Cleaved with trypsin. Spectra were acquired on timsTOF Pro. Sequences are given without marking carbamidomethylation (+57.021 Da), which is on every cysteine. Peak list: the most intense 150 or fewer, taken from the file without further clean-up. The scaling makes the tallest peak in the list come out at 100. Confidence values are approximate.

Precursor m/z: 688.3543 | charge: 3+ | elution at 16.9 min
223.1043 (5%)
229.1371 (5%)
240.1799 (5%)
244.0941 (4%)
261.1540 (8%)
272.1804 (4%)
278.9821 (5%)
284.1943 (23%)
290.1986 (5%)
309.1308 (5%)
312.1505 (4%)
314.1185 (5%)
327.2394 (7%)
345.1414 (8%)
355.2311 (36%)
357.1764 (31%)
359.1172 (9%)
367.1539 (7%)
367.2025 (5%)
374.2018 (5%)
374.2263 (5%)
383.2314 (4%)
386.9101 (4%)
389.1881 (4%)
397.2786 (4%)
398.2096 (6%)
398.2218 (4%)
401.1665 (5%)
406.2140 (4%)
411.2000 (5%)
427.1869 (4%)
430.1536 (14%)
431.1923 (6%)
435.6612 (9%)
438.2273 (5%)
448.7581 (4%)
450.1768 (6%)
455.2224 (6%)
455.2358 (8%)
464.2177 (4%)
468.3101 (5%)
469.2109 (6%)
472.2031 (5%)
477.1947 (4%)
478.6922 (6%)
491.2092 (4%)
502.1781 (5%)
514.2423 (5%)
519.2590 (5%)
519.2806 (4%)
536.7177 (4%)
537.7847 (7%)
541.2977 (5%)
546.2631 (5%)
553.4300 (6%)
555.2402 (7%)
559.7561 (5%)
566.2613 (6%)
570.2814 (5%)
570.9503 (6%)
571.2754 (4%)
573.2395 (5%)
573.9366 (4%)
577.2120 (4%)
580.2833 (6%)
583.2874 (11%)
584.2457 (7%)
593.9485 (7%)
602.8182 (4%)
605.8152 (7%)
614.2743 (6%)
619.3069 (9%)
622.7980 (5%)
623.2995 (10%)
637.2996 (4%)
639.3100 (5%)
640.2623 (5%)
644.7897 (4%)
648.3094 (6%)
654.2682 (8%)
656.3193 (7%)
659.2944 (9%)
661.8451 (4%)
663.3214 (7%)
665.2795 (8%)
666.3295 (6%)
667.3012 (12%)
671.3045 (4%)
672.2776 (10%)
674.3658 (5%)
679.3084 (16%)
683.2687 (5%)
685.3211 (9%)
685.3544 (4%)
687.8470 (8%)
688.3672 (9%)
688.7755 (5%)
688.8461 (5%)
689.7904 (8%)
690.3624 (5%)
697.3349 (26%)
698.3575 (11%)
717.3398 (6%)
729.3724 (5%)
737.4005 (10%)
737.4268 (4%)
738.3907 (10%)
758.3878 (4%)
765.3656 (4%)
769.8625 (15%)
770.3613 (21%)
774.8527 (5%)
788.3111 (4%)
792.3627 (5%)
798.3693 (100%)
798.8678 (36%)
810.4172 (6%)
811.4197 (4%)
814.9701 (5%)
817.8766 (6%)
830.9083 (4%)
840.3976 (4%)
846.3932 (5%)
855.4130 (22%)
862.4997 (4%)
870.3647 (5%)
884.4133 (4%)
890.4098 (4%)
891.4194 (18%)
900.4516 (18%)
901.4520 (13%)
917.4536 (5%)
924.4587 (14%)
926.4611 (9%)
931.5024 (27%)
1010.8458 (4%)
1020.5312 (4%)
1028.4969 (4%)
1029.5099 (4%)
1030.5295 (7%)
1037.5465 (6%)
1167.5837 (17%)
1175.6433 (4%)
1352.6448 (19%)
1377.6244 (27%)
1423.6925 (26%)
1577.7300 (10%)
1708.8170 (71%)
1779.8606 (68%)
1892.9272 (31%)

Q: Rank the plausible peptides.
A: AVIALGDADAELNINQGHNK
Confidence: confident

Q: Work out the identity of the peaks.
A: 261.15 y(2) | 398.21 y(3) | 455.24 y(4) | 583.29 y(5) | 697.33 y(6) | 810.42 y(7) | 924.46 y(8) | 1037.55 y(9) | 519.28 y(9)(2+) | 619.31 y(11)(2+) | 1352.64 y(12) | 1423.69 y(13) | 769.86 y(14)(2+) | 798.37 y(15)(2+) | 1708.82 y(16) | 1779.86 y(17) | 1892.93 y(18) | 284.19 b(3) | 355.23 b(4) | 468.31 b(5) | 566.26 y(5)-NH3 | 1020.53 y(9)-NH3 | 1577.73 y(15)-H2O | 846.39 y(16)-NH3(2+) | 327.24 a(4) | 309.13 int. GHN | 357.18 int. ELN | 359.12 int. GDAD | 397.28 int. VIAL | 770.36 y(14)(2+)+i | 798.87 y(15)(2+)+i | 811.42 y(7)+i

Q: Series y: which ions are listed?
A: y2, y3, y4, y5, y6, y7, y8, y9, y11, y12, y13, y14, y15, y16, y17 and y18.

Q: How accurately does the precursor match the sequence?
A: The error is -1.6 ppm relative to the theoretical m/z of 688.3554.